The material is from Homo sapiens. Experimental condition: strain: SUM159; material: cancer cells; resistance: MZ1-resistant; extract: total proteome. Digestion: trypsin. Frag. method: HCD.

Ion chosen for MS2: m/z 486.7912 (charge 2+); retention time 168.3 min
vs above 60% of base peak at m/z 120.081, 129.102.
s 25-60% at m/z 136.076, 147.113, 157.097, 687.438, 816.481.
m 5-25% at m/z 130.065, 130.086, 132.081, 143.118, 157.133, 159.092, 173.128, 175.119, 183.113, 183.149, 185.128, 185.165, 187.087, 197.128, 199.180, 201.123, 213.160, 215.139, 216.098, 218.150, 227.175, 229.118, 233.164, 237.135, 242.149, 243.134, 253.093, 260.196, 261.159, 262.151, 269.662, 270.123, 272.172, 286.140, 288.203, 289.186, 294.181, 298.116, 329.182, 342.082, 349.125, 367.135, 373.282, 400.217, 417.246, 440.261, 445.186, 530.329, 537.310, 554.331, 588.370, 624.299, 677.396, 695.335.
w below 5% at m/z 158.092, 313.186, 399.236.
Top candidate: (carb)-IEVSQLLK, probability 45% or (carb)-LEVSQILK, probability 45%
Leucine and isoleucine cannot be told apart here.
Fragment assignments, assuming the first: 147.11 = y1; 260.20 = y2; 373.28 = y3; 588.37 = y5; 687.44 = y6; 816.48 = y7; 157.10 = b1; 286.14 = b2; 130.09 = y1-NH3; 129.10 = a1; 329.18 = internal SQL